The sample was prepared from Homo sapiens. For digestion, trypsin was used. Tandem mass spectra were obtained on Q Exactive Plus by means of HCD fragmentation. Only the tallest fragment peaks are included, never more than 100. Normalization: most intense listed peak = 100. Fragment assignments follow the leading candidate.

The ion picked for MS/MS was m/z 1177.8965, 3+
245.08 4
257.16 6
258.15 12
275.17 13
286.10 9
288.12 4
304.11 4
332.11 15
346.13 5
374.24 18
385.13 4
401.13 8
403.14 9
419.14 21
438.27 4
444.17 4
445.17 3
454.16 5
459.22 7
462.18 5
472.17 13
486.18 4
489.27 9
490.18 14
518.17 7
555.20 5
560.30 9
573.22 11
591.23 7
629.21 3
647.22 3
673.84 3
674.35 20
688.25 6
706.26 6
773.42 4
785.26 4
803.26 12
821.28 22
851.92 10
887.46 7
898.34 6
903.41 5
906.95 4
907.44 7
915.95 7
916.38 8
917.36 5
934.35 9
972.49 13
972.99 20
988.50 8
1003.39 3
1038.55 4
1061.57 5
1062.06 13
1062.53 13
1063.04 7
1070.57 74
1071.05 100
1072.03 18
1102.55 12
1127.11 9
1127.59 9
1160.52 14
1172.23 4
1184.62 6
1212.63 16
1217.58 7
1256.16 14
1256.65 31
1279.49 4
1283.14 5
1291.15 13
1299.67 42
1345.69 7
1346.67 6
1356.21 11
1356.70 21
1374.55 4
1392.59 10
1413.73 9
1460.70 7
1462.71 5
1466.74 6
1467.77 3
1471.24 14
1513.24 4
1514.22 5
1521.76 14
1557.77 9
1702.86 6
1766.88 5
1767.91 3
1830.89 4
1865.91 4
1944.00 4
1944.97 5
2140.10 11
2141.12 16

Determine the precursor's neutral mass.
With 1.00728 as the proton mass, (m/z − 1.00728) × 3 = 3530.668 Da.

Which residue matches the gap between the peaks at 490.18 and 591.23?
That is a gap of 101.05, so it matches threonine (T) (residue mass 101.05).

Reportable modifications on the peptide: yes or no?
Yes, the peptide has a diglycine remnant of ubiquitin on K19.

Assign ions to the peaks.
- 275.17: y2 +QK
- 374.24: y3 +V
- 489.27: y4 +D
- 560.30: y5 +A
- 674.35: y6 +N
- 773.42: y7 +V
- 887.46: y8 +N
- 988.50: y9 +T
- 1102.55: y10 +N
- 1217.58: y11 +D
- 1345.69: y12 +K
- 1460.70: y13 +D
- 1702.86: y14 +K(+114.04)
- 851.92: y14++
- 1830.89: y15 +Q
- 915.95: y15++
- 1944.00: y16 +L
- 972.49: y16++
- 2140.10: y18 +PV
- 1070.57: y18++
- 1127.11: y19++ +I
- 1212.63: y21++ +GN
- 1256.16: y22++ +S
- 1299.67: y23++ +S
- 1356.21: y24++ +I
- 1413.73: y25++ +D
- 1471.24: y26++ +D
- 1521.76: y27++ +T
- 304.11: b3 +SSE
- 419.14: b4 +D
- 490.18: b5 +A
- 591.23: b6 +T
- 706.26: b7 +D
- 821.28: b8 +D
- 934.35: b9 +I
- 1279.49: b13
- 1392.59: b14 +I
- 257.16: y2-H2O
- 258.15: y2-NH3
- 906.95: y15-H2O++
- 907.44: y15-NH3++
- 1061.57: y18-H2O++
- 1062.06: y18-NH3++
- 1291.15: y23-NH3++
- 1462.71: y26-NH3++
- 1513.24: y27-NH3++
- 286.10: b3-H2O
- 401.13: b4-H2O
- 472.17: b5-H2O
- 573.22: b6-H2O
- 688.25: b7-H2O
- 803.26: b8-H2O
- 1003.39: b10-H2O
- 1374.55: b14-H2O
- 462.18: a5
- 1172.23: prec-NH3+++
- 245.08: internal ED
- 288.12: internal DAT
- 332.11: internal SED
- 346.13: internal SSGN
- 403.14: internal SEDA
- 438.27: internal PVLQ
- 445.17: internal DNTN
- 459.22: internal KDNT
- 972.99: y16++ isotope
- 2141.12: y18 isotope

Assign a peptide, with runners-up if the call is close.
1) SSEDATDDISSGNIPVLQK(+114.04)DKDNTNVNADVQK (prob. 99%)

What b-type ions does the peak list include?
b3, b4, b5, b6, b7, b8, b9, b13 and b14.

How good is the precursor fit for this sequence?
The error is +1.9 ppm relative to the theoretical m/z of 1177.8942.

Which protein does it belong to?
E3 ubiquitin-protein ligase MIB1 (MIB1, Q86YT6), residues 918 to 949.